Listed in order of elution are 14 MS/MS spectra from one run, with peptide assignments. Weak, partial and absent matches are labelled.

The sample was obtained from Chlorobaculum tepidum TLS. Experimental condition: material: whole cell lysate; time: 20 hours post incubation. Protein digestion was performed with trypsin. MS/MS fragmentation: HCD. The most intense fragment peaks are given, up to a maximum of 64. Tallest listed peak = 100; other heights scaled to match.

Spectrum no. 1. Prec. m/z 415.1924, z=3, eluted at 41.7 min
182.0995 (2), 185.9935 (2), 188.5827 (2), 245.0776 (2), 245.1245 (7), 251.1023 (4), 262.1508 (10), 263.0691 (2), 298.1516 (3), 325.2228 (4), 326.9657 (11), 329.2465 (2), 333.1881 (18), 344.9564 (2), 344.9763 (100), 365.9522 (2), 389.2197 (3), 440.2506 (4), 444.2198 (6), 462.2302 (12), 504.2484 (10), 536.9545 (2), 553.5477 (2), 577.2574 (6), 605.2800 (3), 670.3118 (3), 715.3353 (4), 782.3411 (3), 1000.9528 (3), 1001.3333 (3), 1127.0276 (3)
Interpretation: KLM[Oxidation]DYDEASR (0.99)
Fragment assignments: 262.1508 [y2]; 333.1881 [y3]; 462.2302 [y4]; 577.2574 [y5]; 389.2197 [b3]; 504.2484 [b4]; 782.3411 [b6]; 245.1245 [y2-NH3]; 444.2198 [y4-H2O]; 325.2228 [b3-CH4SO]; 440.2506 [b4-CH4SO]

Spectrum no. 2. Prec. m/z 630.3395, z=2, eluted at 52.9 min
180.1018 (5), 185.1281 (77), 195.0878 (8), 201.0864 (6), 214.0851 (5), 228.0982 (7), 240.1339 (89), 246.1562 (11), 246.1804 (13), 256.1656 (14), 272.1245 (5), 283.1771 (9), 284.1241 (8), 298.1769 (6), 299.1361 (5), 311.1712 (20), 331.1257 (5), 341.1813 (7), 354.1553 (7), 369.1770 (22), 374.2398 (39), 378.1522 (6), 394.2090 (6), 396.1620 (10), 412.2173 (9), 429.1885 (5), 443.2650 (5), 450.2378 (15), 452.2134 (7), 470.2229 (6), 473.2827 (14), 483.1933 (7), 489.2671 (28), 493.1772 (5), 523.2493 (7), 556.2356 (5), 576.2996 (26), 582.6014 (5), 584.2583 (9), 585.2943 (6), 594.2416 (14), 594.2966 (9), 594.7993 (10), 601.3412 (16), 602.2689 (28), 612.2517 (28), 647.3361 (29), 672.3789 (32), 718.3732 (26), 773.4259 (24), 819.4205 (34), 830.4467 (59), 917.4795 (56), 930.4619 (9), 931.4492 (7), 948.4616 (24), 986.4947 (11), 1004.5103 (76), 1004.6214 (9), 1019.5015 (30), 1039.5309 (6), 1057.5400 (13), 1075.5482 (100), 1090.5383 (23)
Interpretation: AIASSGTAQNIAR (0.99)
Fragment assignments: 246.1562 [y2]; 473.2827 [y4]; 601.3412 [y5]; 672.3789 [y6]; 773.4259 [y7]; 830.4467 [y8]; 917.4795 [y9]; 1004.5103 [y10]; 1075.5482 [y11]; 185.1281 [b2]; 256.1656 [b3]; 450.2378 [y9-H2O^2+]; 986.4947 [y10-H2O]; 1057.5400 [y11-H2O]; 412.2173 [b5-H2O]

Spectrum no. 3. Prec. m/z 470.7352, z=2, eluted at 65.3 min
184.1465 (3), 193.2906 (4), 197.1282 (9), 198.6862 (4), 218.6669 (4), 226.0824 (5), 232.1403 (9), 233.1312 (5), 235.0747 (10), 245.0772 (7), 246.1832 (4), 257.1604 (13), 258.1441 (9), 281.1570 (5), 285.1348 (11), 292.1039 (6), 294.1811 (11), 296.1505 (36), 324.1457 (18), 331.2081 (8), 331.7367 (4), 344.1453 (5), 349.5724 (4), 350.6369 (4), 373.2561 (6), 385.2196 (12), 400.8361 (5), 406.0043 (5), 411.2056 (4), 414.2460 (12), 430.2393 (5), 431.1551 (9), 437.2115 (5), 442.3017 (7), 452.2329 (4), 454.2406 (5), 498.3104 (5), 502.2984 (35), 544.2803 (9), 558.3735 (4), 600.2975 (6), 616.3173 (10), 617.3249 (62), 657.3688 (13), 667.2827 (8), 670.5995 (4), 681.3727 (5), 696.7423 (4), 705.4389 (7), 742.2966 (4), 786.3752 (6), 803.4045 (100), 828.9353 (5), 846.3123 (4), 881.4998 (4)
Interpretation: HWDEVVR (0.99)
Fragment assignments: 373.2561 [y3]; 502.2984 [y4]; 617.3249 [y5]; 803.4045 [y6]; 324.1457 [b2]; 667.2827 [b5]; 257.1604 [y2-NH3]; 600.2975 [y5-NH3]; 786.3752 [y6-NH3]; 296.1505 [a2]; 245.0772 [DE internal]; 344.1453 [DEV internal]; 431.1551 [WDE internal]

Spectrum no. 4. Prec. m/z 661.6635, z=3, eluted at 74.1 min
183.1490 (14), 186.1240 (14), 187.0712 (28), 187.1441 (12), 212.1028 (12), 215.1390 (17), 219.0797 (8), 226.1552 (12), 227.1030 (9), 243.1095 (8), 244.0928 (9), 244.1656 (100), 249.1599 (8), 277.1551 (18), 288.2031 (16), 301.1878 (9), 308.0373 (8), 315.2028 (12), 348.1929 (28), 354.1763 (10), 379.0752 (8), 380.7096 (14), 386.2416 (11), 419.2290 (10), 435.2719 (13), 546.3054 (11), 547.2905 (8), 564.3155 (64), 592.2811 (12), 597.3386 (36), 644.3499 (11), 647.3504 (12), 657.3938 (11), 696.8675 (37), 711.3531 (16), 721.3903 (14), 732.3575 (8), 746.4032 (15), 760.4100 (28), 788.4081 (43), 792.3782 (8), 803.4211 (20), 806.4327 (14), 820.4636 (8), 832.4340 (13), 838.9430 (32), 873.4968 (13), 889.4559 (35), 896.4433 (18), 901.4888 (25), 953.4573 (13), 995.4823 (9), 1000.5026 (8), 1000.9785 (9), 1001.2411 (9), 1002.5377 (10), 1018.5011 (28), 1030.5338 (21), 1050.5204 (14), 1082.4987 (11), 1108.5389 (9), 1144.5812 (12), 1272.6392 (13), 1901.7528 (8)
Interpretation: GTTIQAGYPLDM[Oxidation]RYAGPR (0.45)
Fragment assignments: 792.3782 [b8]; 889.4559 [b9]; 1002.5377 [b10]

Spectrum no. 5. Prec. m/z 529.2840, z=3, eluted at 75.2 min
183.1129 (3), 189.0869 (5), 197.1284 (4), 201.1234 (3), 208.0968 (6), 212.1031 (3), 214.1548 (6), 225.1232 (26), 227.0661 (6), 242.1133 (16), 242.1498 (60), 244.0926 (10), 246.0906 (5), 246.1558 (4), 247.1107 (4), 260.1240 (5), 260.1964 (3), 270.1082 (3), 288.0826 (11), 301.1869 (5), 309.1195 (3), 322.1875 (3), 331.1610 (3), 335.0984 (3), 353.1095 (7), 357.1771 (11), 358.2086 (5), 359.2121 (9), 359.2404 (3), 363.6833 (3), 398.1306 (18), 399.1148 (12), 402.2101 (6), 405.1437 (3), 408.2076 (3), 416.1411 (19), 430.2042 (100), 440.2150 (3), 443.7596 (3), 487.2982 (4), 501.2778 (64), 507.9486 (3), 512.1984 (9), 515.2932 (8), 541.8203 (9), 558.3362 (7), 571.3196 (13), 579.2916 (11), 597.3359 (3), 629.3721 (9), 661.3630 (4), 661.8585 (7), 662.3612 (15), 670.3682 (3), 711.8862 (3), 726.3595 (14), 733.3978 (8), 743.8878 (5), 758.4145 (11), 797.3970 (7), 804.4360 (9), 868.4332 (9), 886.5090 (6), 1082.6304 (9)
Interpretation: VM[Oxidation]QEPVKEAAQLAR (0.90)
Fragment assignments: 246.1558 [y2]; 359.2404 [y3]; 487.2982 [y4]; 558.3362 [y5]; 629.3721 [y6]; 758.4145 [y7]; 886.5090 [y8]; 443.7596 [y8^2+]; 1082.6304 [y10]; 541.8203 [y10^2+]; 670.3682 [y12^2+]; 743.8878 [y13^2+]; 247.1107 [b2]; 597.3359 [y11-H2O^2+]; 661.3630 [y12-H2O^2+]; 661.8585 [y12-NH3^2+]; 711.8862 [y13-CH4SO^2+]; 183.1129 [b2-CH4SO]; 440.2150 [b4-CH4SO]; 507.9486 [p-CH4SO^3+]
Likely co-fragmented peptide: STAAFGM[Oxidation]LSR (2+), giving 189.0869 [b2]; 260.1240 [b3]; 331.1610 [b4]; 579.2916 [y5]; 726.3595 [y6]; 797.3970 [y7]; 868.4332 [y8]

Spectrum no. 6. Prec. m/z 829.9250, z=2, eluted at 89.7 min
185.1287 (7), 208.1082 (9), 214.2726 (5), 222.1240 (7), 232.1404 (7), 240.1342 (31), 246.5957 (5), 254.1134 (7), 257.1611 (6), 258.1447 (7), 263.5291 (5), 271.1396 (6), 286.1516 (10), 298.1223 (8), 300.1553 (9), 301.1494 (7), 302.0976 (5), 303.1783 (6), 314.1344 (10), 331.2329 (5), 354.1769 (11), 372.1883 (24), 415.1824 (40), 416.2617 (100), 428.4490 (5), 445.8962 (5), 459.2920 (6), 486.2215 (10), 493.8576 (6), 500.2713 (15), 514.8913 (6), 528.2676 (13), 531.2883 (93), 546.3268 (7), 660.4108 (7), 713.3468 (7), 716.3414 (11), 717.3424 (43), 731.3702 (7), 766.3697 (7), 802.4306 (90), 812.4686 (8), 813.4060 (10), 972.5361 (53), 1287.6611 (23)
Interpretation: EKNPSMPTDLSGAALK (0.90)
Fragment assignments: 331.2329 [y3]; 459.2920 [y5]; 546.3268 [y6]; 972.5361 [y10]; 1287.6611 [y13]; 258.1447 [b2]; 372.1883 [b3]; 240.1342 [b2-H2O]; 354.1769 [b3-H2O]; 314.1344 [PTD internal]

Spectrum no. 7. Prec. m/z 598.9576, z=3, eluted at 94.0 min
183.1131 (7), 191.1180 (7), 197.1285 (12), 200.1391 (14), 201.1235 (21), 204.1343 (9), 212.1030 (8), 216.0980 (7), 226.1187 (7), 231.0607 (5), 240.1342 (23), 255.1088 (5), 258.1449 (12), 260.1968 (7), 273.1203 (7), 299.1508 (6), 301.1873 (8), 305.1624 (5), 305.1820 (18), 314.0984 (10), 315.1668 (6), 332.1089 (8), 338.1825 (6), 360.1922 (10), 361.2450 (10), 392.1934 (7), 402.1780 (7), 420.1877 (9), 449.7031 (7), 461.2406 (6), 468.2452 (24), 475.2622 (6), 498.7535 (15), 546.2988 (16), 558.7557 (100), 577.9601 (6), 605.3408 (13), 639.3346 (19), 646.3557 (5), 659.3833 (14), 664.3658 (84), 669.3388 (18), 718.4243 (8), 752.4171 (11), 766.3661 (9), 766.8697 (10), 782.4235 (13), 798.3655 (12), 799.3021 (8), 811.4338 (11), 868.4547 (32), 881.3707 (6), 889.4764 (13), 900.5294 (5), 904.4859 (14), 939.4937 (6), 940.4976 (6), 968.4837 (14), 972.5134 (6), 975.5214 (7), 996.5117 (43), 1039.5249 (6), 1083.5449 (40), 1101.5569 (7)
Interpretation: AKDDTVEM[Oxidation]HIYDTIK (0.90)
Fragment assignments: 260.1968 [y2]; 361.2450 [y3]; 639.3346 [y5]; 752.4171 [y6]; 889.4764 [y7]; 798.3655 [y13^2+]; 200.1391 [b2]; 315.1668 [b3]; 972.5134 [y8-CH4SO]; 1101.5569 [y9-CH4SO]; 766.3661 [y13-CH4SO^2+]; 183.1131 [b2-NH3]; 766.8697 [y13-CH4SO^2+ 13C]
Likely co-fragmented peptide: ISGAGFPVYTGK (2+), giving 201.1235 [b2]; 204.1343 [y2]; 258.1449 [b3]; 305.1820 [y3]; 468.2452 [y4]; 664.3658 [y6]; 811.4338 [y7]; 868.4547 [y8]; 939.4937 [y9]; 996.5117 [y10]; 1083.5449 [y11]

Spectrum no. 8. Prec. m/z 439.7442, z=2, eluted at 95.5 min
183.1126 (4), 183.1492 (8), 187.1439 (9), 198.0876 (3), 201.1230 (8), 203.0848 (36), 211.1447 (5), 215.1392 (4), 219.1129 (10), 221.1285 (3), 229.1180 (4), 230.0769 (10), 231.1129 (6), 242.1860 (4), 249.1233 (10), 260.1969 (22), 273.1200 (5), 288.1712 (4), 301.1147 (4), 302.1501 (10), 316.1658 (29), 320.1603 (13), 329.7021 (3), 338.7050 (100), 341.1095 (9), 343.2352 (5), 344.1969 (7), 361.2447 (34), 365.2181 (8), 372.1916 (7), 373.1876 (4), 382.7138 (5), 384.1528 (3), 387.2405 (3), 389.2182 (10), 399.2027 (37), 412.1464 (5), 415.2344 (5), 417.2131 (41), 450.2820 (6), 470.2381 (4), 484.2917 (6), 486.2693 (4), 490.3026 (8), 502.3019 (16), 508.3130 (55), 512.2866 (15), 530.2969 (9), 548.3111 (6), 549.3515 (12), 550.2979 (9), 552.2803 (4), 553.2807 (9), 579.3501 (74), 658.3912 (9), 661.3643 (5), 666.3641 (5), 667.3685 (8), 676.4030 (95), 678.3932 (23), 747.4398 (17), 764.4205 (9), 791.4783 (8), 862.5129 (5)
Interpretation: MAPAFTLK (0.99)
Fragment assignments: 260.1969 [y2]; 361.2447 [y3]; 508.3130 [y4]; 579.3501 [y5]; 676.4030 [y6]; 338.7050 [y6^2+]; 747.4398 [y7]; 203.0848 [b2]; 242.1860 [y2-H2O]; 343.2352 [y3-H2O]; 490.3026 [y4-H2O]; 658.3912 [y6-H2O]; 329.7021 [y6-H2O^2+]; 365.2181 [y7-H2O^2+]; 187.1439 [TL-CO internal]; 215.1392 [TL internal]; 219.1129 [AF internal]; 221.1285 [FT-CO internal]; 231.1129 [FT-H2O internal]; 249.1233 [FT internal]; 302.1501 [AFT-H2O internal]; 316.1658 [PAF internal]; 320.1603 [AFT internal]; 417.2131 [PAFT internal]; 530.2969 [PAFTL internal]
Likely co-fragmented peptide: VEGGDALEVFRK (3+), giving 229.1180 [b2]; 450.2820 [y3]; 549.3515 [y4]; 678.3932 [y5]; 791.4783 [y6]; 862.5129 [y7]

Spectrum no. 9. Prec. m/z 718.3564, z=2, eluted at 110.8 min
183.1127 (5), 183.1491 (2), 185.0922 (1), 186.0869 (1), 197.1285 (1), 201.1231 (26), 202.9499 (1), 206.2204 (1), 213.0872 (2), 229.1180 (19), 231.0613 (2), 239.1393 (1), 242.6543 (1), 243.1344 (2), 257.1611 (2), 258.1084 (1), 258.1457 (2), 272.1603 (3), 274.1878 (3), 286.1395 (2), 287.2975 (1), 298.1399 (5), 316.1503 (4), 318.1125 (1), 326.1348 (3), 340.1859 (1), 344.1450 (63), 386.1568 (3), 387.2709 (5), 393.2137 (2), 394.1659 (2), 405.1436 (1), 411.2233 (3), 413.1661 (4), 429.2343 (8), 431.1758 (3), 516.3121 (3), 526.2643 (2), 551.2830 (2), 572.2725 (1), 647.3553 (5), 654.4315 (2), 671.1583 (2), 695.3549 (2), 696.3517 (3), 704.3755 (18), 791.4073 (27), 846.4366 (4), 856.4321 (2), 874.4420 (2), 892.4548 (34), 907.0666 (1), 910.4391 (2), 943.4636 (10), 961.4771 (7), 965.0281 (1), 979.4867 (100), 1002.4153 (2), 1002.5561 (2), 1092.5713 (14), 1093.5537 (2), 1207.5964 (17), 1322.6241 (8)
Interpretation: LDDISTSGMELVR (0.99)
Fragment assignments: 274.1878 [y2]; 387.2709 [y3]; 516.3121 [y4]; 647.3553 [y5]; 704.3755 [y6]; 791.4073 [y7]; 892.4548 [y8]; 979.4867 [y9]; 1092.5713 [y10]; 1207.5964 [y11]; 1322.6241 [y12]; 229.1180 [b2]; 344.1450 [b3]; 257.1611 [y2-NH3]; 874.4420 [y8-H2O]; 961.4771 [y9-H2O]; 326.1348 [b3-H2O]; 201.1231 [a2]; 316.1503 [a3]; 231.0613 [DD internal]; 243.1344 [EL internal]; 318.1125 [GME internal]; 405.1436 [SGME internal]; 431.1758 [DDIS internal]

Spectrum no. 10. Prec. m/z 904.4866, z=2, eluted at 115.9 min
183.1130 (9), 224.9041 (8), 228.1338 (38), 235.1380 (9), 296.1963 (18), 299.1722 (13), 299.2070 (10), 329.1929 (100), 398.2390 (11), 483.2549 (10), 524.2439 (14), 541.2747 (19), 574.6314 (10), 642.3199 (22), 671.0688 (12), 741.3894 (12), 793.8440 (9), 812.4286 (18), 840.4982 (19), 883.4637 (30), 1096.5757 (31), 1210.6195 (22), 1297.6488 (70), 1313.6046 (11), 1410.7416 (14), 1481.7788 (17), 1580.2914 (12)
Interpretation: GIGVALSNGGVAAVTPDGPR (0.99)
Fragment assignments: 329.1929 [y3]; 541.2747 [y5]; 642.3199 [y6]; 741.3894 [y7]; 812.4286 [y8]; 883.4637 [y9]; 1096.5757 [y12]; 1210.6195 [y13]; 1297.6488 [y14]; 1410.7416 [y15]; 1481.7788 [y16]; 228.1338 [b3]; 398.2390 [b5]; 524.2439 [y5-NH3]; 483.2549 [y10-NH3^2+]; 299.1722 [GVAA internal]

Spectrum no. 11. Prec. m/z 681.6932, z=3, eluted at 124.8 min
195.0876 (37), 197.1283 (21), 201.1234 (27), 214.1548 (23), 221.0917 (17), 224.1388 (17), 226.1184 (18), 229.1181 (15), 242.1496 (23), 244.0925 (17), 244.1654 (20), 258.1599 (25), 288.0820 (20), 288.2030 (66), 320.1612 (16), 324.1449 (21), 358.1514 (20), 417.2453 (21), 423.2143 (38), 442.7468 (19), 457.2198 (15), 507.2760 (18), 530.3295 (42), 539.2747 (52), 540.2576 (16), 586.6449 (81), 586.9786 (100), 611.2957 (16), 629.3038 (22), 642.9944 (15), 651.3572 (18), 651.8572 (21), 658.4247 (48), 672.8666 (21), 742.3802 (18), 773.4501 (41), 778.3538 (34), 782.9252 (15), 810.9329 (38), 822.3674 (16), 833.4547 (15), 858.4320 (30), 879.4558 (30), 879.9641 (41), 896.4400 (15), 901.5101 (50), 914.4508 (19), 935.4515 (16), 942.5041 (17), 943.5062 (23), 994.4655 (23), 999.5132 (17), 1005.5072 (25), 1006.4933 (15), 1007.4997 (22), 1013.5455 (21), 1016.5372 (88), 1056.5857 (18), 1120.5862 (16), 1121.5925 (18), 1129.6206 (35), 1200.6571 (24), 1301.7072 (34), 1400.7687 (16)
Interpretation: VWHGYVTAIDQDKIELR (0.99)
Fragment assignments: 288.2030 [y2]; 417.2453 [y3]; 530.3295 [y4]; 658.4247 [y5]; 773.4501 [y6]; 901.5101 [y7]; 1016.5372 [y8]; 1129.6206 [y9]; 1200.6571 [y10]; 1301.7072 [y11]; 651.3572 [y11^2+]; 1400.7687 [y12]; 810.9329 [y14^2+]; 879.4558 [y15^2+]; 586.6449 [y15^3+]; 423.2143 [b3]; 914.4508 [b8]; 442.7468 [y7-NH3^2+]; 999.5132 [y8-NH3]; 896.4400 [b8-H2O]; 258.1599 [a2]; 195.0876 [HG internal]; 201.1234 [VT internal]; 221.0917 [GY internal]; 229.1181 [ID internal]; 244.0925 [DQ internal]; 320.1612 [GYV internal]; 324.1449 [WH internal]; 358.1514 [HGY internal]; 457.2198 [HGYV internal]; 586.9786 [y15^3+ 13C]; 651.8572 [y11^2+ 13C]; 879.9641 [y15^2+ 13C]

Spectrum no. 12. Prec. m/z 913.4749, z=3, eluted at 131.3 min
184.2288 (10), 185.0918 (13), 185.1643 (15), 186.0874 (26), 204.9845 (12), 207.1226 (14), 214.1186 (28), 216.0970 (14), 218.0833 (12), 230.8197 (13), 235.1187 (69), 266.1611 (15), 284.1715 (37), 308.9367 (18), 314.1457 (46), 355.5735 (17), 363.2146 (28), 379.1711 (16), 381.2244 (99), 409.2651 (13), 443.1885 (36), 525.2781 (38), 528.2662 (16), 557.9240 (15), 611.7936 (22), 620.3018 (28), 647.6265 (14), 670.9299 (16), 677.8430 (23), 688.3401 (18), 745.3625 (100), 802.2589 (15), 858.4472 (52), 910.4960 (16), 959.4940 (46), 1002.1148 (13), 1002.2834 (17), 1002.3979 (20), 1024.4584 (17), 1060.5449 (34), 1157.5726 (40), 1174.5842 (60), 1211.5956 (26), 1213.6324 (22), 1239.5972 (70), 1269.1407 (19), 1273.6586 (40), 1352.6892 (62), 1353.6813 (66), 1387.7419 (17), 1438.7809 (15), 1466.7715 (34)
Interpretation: NAQEIDDRPSLIIVNTTIGYGSPHK (0.99)
Fragment assignments: 284.1715 [y2]; 381.2244 [y3]; 525.2781 [y5]; 688.3401 [y6]; 745.3625 [y7]; 858.4472 [y8]; 959.4940 [y9]; 1060.5449 [y10]; 1174.5842 [y11]; 1273.6586 [y12]; 186.0874 [b2]; 314.1457 [b3]; 443.1885 [b4]; 1239.5972 [b11]; 620.3018 [b11^2+]; 1352.6892 [b12]; 266.1611 [y2-H2O]; 363.2146 [y3-H2O]; 611.7936 [b11-NH3^2+]; 1211.5956 [a11]; 185.0918 [PS internal]; 207.1226 [PH-CO internal]; 214.1186 [VN internal]; 216.0970 [NT internal]; 235.1187 [PH internal]; 379.1711 [GSPH internal]; 1353.6813 [b12 13C]

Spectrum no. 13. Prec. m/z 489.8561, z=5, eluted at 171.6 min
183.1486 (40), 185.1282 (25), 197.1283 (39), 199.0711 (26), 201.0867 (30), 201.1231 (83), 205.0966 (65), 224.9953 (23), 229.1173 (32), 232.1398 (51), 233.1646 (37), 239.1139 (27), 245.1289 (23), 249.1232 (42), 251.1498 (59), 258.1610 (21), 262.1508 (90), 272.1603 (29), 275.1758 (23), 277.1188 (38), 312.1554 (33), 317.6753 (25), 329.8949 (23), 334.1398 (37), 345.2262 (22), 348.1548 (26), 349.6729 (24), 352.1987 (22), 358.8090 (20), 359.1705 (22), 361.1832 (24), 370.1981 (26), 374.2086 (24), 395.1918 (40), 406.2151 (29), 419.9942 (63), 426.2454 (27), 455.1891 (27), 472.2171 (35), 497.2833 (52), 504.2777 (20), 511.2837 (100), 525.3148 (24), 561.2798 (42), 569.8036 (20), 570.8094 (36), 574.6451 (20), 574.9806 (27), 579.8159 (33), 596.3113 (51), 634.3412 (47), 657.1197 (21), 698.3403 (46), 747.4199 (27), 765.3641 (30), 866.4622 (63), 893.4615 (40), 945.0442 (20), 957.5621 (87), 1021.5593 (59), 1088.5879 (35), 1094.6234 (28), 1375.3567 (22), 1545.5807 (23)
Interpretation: AAGFEALFETHIHPLLHAM[Oxidation]APR (0.90)
Fragment assignments: 561.2798 [y5]; 698.3403 [y6]; 349.6729 [y6^2+]; 406.2151 [y7^2+]; 1021.5593 [y9]; 511.2837 [y9^2+]; 579.8159 [y10^2+]; 893.4615 [y15^2+]; 426.2454 [y4-CH4SO]; 497.2833 [y5-CH4SO]; 634.3412 [y6-CH4SO]; 317.6753 [y6-CH4SO^2+]; 747.4199 [y7-CH4SO]; 957.5621 [y9-CH4SO]; 1094.6234 [y10-CH4SO]

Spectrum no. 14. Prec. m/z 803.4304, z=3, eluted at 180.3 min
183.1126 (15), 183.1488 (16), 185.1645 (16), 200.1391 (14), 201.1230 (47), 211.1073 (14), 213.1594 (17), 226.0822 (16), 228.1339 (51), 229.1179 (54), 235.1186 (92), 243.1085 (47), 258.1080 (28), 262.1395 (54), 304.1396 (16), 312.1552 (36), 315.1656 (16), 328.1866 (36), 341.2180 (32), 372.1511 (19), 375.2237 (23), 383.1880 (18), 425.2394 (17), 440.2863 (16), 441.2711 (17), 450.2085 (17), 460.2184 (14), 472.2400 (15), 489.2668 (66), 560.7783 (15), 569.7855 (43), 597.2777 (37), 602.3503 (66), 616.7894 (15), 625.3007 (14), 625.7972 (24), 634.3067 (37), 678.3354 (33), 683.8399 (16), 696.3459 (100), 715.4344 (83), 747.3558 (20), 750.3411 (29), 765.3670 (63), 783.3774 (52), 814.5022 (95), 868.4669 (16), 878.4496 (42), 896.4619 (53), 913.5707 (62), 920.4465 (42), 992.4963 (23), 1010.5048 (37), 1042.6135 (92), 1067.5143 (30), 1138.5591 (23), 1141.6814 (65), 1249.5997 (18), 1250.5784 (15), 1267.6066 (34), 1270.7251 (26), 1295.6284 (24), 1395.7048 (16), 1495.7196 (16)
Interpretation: HPSQFVSLNQEVEVVILNIDK (0.99)
Fragment assignments: 262.1395 [y2]; 375.2237 [y3]; 489.2668 [y4]; 602.3503 [y5]; 715.4344 [y6]; 814.5022 [y7]; 913.5707 [y8]; 1042.6135 [y9]; 1141.6814 [y10]; 1270.7251 [y11]; 235.1186 [b2]; 450.2085 [b4]; 597.2777 [b5]; 696.3459 [b6]; 783.3774 [b7]; 896.4619 [b8]; 1010.5048 [b9]; 1138.5591 [b10]; 569.7855 [b10^2+]; 1267.6066 [b11]; 634.3067 [b11^2+]; 683.8399 [b12^2+]; 1495.7196 [b13]; 472.2400 [y4-NH3]; 304.1396 [b3-H2O]; 678.3354 [b6-H2O]; 765.3670 [b7-H2O]; 383.1880 [b7-H2O^2+]; 878.4496 [b8-H2O]; 992.4963 [b9-H2O]; 560.7783 [b10-H2O^2+]; 1249.5997 [b11-H2O]; 1250.5784 [b11-NH3]; 625.3007 [b11-H2O^2+]; 625.7972 [b11-NH3^2+]; 868.4669 [a8]; 183.1126 [SL-H2O internal]; 185.1645 [VI-CO internal]; 200.1391 [LN-CO internal]; 201.1230 [SL internal]; 211.1073 [EV-H2O internal]; 213.1594 [VI internal]; 228.1339 [LN internal]; 229.1179 [EV internal]; 243.1085 [NQ internal]; 258.1080 [QE internal]; 315.1656 [SLN internal]; 328.1866 [VEV internal]; 341.2180 [ILN internal]; 372.1511 [NQE internal]; 440.2863 [VILN internal]; 441.2711 [EVVI internal]; 460.2184 [PSQF internal]